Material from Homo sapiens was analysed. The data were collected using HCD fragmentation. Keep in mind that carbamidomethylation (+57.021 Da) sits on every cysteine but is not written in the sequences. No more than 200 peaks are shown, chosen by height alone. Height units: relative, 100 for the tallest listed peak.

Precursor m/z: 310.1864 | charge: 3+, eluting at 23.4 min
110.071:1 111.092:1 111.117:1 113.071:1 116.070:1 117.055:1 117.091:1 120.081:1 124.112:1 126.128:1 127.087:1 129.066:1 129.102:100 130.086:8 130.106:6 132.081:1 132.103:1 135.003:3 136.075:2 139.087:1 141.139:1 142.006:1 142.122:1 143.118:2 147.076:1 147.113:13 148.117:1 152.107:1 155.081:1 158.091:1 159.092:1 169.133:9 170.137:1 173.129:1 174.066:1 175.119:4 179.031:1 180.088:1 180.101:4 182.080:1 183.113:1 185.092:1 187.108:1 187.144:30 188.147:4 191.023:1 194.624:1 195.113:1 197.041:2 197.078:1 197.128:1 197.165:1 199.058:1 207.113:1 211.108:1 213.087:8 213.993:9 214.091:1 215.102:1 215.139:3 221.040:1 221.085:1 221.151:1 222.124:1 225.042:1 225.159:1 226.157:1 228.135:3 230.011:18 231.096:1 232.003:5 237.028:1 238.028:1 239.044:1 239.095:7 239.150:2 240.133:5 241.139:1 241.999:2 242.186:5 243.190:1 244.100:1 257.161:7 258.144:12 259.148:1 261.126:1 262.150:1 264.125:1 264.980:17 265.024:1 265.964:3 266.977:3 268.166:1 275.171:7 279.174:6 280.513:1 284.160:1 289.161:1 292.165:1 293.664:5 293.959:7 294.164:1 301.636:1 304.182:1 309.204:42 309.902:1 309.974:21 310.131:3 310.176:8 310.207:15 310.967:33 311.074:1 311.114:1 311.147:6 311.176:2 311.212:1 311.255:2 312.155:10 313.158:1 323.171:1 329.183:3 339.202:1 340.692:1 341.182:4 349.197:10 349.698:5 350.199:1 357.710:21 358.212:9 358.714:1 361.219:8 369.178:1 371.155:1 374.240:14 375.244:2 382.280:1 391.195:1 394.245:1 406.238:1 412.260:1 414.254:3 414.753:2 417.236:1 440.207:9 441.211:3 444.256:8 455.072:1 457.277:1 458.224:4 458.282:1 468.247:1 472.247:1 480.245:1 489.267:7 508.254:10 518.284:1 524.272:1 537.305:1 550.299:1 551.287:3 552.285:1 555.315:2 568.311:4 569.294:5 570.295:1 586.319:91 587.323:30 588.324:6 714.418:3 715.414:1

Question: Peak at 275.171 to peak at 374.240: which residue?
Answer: The match is valine (V): gap 99.069, residue mass 99.068.

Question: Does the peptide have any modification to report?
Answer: None to report.

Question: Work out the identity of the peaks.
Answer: y1+ 147.113 | y2+ 275.171 | y3+ 374.240 | y4+ 489.267 | y5+ 586.319 | y5++ 293.664 | y6+ 714.418 | y6++ 357.710 | y7++ 414.254 | b2+ 215.139 | b5+ 555.315 | y1-H2O+ 129.102 | y1-NH3+ 130.086 | y2-H2O+ 257.161 | y2-NH3+ 258.144 | y5-H2O+ 568.311 | y5-NH3+ 569.294 | y6-NH3++ 349.197 | b2-H2O+ 197.128 | b5-H2O+ 537.305 | a2+ 187.144 | prec-H2O+++ 304.182 | internal PD-CO 185.092 | internal DV-CO 187.108 | internal PD 213.087 | internal DV 215.102 | internal KP 226.157 | internal VQ 228.135 | internal IK 242.186 | internal PDV 312.155 | internal KPD 341.182 | y1-H2O+ 13C 130.106 | y1+ 13C 148.117 | a2+ 13C 188.147 | internal PD 13C 214.091 | internal IK 13C 243.190 | y2-NH3+ 13C 259.148 | y5++ 13C 294.164 | internal PDV 13C 313.158 | y6-NH3++ 13C 349.698 | y6-NH3++ 13C2 350.199 | y6++ 13C 358.212 | y6++ 13C2 358.714 | y3+ 13C 375.244 | y7++ 13C 414.753 | y5-NH3+ 13C 570.295 | y5+ 13C 587.323 | y5+ 13C2 588.324 | y6+ 13C 715.414

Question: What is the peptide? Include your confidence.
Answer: TIKPDVQK
Conf.: very high